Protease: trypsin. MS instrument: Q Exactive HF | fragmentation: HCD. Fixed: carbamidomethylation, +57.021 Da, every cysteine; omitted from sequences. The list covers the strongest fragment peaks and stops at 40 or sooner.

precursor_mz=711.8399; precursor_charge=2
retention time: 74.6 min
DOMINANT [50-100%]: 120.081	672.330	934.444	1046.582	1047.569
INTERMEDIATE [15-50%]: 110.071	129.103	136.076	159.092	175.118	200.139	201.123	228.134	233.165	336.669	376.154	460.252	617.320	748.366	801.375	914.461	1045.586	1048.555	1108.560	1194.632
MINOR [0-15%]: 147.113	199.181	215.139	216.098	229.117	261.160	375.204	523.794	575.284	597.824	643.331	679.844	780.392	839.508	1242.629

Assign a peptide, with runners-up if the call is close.
DLM(ox)LWMDDVIR
Reliability: 99%
Close rivals: none in contention

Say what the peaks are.
159.092	immonium W
175.118	y1
201.123	a2
229.117	b2
376.154	b3
617.320	y5
679.844	precursor-CH4SO++
748.366	y6
934.444	y7
Likely also present: FLEVQYITGGLIEPDVEGR (3+, m/z 712.38): b2 261.160, y4 460.252, y6 672.330, b6 780.392, y7 801.375, y8 914.461, b10 1108.560, y12 1242.629